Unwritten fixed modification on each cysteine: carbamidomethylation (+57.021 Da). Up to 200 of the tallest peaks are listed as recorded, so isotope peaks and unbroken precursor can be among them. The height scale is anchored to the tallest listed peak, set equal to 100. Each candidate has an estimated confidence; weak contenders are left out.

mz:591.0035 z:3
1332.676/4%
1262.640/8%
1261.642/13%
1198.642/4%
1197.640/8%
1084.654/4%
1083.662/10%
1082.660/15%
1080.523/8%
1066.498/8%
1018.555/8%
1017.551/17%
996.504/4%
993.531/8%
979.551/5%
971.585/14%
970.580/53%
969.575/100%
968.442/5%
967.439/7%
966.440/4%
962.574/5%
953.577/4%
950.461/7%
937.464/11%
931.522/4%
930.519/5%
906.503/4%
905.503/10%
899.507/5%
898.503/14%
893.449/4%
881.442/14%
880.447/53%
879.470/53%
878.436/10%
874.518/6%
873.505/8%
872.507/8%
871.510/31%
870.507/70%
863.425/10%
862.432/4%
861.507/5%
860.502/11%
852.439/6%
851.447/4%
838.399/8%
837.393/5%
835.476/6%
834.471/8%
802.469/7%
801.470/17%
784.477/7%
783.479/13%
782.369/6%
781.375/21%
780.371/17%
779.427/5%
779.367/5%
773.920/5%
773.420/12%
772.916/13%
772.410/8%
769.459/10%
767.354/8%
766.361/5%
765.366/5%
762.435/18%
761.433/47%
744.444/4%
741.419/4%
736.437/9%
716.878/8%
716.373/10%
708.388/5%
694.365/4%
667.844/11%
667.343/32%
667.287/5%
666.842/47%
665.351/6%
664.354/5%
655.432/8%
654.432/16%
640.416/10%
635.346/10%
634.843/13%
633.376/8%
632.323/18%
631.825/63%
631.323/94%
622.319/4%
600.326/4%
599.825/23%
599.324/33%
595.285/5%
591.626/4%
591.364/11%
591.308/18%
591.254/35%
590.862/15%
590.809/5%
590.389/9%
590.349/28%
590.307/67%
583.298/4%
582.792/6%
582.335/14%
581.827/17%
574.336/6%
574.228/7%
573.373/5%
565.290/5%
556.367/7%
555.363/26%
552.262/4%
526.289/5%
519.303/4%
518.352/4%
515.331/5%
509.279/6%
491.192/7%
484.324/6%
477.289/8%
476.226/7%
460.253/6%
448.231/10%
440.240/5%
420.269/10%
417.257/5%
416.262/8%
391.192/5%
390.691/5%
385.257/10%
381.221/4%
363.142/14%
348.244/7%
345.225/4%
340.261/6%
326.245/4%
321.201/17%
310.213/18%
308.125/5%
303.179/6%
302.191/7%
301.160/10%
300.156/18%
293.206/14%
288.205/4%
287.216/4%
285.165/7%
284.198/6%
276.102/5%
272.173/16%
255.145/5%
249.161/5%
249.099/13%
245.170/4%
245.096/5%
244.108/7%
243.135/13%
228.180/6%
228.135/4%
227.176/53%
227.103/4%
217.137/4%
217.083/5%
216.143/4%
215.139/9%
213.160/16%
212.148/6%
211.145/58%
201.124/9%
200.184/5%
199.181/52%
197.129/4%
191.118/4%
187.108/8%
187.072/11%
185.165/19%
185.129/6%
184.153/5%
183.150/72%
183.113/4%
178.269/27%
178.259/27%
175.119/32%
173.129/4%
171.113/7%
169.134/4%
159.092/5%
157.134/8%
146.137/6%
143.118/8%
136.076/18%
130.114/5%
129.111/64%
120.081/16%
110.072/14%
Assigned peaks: y1 +R (175.119); y2 +L (288.205); y5 +ATL (573.373); y6 +Y (736.437); y8 +GH (930.519); y9 +S (1017.551); y9²⁺ (509.279); y10²⁺ +M(+15.99) (582.792); y11 +P (1261.642); y11²⁺ (631.323); y12 +A (1332.676); y12²⁺ (666.842); y13²⁺ +V (716.373); y14²⁺ +I (772.916); b2 +IL (227.176); b3 +I (340.261); b9 (898.503); y4-H2O (484.324); y5-H2O (555.363); y11-CH4SO (1197.640); y11-CH4SO²⁺ (599.324); y11-H2O²⁺ (622.319); y12-CH4SO²⁺ (634.843); a2 (199.181); int. IVA (284.198); int. LIV (326.245); immonium H (110.072); immonium Y (136.076); a2 13C (200.184); b2 13C (228.180); y5-H2O 13C (556.367); y10²⁺ 13C (583.298); y11-CH4SO²⁺ 13C (599.825); y11-CH4SO²⁺ 13C2 (600.326); y11²⁺ 13C (631.825); y11²⁺ 13C2 (632.323); y12-CH4SO²⁺ 13C (635.346); y12²⁺ 13C (667.343); y12²⁺ 13C2 (667.844); y13²⁺ 13C (716.878); y14²⁺ 13C (773.420); y14²⁺ 13C2 (773.920); b9 13C (899.507); y8 13C (931.522); y9 13C (1018.555); y11-CH4SO 13C (1198.642); y11 13C (1262.640)
ID: ILIVAPM(+15.99)SGHYATLLR
Certainty: 0.99
Formula: C81H135N21O21S
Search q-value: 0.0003
From protein: Probable intracellular PHB depolymerase protein (RHE_CH00017, Q2KE86)
Observed mass: 1769.989 Da
Residues the ladder does not order: A12-L14

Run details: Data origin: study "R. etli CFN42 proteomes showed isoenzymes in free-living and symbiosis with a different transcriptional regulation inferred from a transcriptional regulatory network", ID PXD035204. Sample from Rhizobium etli CFN 42. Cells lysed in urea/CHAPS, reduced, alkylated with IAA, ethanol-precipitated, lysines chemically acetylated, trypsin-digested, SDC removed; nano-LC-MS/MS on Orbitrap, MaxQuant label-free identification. Recorded for this sample: strain: CFN42; material: free-living cells; setting: free-living culture; time: 6 h growth; medium: minimal medium with ammonium chloride and succinate. enzyme=trypsin. Which instrument and fragmentation? LTQ and HCD.